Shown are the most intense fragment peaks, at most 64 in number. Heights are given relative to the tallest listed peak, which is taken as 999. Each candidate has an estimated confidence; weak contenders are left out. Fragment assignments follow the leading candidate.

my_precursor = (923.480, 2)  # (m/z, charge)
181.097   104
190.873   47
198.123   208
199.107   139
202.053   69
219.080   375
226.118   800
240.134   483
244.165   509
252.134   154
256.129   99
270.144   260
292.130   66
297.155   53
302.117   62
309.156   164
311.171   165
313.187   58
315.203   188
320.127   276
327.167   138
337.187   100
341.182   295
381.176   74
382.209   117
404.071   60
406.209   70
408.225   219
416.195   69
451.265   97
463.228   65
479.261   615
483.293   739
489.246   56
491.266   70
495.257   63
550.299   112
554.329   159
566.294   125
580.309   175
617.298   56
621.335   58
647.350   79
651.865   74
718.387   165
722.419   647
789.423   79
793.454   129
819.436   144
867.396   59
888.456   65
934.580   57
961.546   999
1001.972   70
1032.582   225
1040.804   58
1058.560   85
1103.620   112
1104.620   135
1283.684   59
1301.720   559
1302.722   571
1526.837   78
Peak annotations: 244.165 y2+, 315.203 y3+, 483.293 y5+, 554.329 y6+, 722.419 y8+, 793.454 y9+, 961.546 y11+, 1032.582 y12+, 1103.620 y13+, 1301.720 y15+, 1526.837 y17+, 219.080 b2+, 320.127 b3+, 256.129 b3-CH4SO+, 302.117 b3-H2O+, 867.396 b9-H2O+, 292.130 a3+, 181.097 internal TP-H2O, 198.123 internal PQ-CO, 199.107 internal TP, 226.118 internal PQ, 240.134 internal AAP, 252.134 internal PTA-H2O, 270.144 internal PTA, 309.156 internal TPQ-H2O, 311.171 internal AAPA, 327.167 internal TPQ, 337.187 internal PAAP, 341.182 internal PTAA, 408.225 internal PAAPA, 479.261 internal PAAPAA, 495.257 internal PQPTA, 566.294 internal PQPTAA, 1104.620 y13+ iso1, 1302.722 y15+ iso1
Proposed peptide: AM[Oxidation]TPQPTAAPAAPAAPAAPK [99%]
Modified residues: oxidation on M2
Explained intensity: 82%
Backbone bonds with an ion: 12 of 19
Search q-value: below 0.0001
From protein: Chlorosome envelope protein H (csmH, H2VFJ1)
Observed mass: 1844.945 Da

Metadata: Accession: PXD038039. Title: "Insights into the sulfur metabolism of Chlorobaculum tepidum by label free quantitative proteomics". Species sampled: Chlorobaculum tepidum TLS. Conditions of this sample: material: whole cell lysate; time: 40 hours post incubation. Proteolytic enzyme: trypsin. Fragmentation | HCD.